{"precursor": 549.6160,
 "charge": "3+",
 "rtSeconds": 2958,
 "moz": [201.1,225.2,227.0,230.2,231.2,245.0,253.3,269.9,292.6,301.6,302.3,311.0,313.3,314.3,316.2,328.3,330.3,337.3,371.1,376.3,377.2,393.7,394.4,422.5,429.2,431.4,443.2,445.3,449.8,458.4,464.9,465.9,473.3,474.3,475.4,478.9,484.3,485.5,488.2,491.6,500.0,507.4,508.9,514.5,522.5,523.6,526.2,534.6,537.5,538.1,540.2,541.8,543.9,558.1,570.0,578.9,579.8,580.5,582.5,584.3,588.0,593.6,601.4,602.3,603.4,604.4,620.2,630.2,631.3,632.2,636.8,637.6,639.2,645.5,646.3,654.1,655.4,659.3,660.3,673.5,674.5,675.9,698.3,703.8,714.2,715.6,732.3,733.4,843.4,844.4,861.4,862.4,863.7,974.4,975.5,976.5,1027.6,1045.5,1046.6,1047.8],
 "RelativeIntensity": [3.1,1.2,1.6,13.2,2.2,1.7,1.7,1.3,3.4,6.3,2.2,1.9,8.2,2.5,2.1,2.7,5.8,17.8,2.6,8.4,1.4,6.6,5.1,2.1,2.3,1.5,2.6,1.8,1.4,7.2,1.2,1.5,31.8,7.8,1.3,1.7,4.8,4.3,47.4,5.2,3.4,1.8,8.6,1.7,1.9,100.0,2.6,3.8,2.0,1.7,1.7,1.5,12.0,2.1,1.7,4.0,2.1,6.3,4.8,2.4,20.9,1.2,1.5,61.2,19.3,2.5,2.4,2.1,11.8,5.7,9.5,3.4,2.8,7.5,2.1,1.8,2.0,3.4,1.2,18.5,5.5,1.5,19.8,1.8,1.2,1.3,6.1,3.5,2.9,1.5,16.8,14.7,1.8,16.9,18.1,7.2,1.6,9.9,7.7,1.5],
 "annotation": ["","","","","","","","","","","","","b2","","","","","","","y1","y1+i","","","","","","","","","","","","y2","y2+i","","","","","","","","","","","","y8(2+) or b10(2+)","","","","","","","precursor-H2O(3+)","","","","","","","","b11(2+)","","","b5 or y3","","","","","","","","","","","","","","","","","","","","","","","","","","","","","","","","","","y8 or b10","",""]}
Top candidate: RRSSDEDAAGEPK[+229.1629] [fairly confident]
Elemental formula: C63[13C]4H112N21[15N]O26 | Calculated monoisotopic mass: 1645.8223 Da | Precursor error: +2.4 ppm | Matched intensity: 36% | Bond coverage: 3 of 12 | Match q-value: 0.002 | Species: Homo sapiens | Observed mass: 1645.826 Da | Order taken from the database: S3-E11

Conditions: The biological material was derived from Homo sapiens. Experimental condition: material: cell line lysate. For digestion, trypsin was used. MS2 spectra: CID, acquired on Orbitrap Fusion. Expect fragment mass errors of up to 0.5 m/z.